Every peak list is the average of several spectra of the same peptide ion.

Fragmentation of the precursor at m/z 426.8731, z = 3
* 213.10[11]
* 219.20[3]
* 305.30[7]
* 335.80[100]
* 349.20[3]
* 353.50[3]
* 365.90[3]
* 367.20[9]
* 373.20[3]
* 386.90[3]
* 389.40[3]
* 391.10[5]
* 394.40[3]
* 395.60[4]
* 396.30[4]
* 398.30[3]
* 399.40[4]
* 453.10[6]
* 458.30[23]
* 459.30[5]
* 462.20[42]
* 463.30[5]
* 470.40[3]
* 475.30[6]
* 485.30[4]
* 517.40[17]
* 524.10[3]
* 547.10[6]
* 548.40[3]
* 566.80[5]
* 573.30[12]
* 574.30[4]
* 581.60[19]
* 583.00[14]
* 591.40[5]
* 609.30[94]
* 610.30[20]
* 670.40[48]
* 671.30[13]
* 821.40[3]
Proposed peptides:
1. RSSMFPDPWR [99%]
Theoretical neutral mass: 1277.5975 Da
Explained intensity: 71%
Source protein: Glucans biosynthesis glucosyltransferase H (mdoH, P62517)
Protein positions: 86-95
Species: Escherichia coli
Peak annotations:
305.30,b5++
335.80,y5++
458.30,y3
459.30,y3 isotope
462.20,b4
463.30,b4 isotope
573.30,y4
574.30,y4 isotope
609.30,b5
610.30,b5 isotope
670.40,y5
671.30,y5 isotope
821.40,b7

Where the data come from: Sample organism: Escherichia coli. Fragmentation mode: CID. Fragment masses are of low resolution, good to about 0.5 m/z.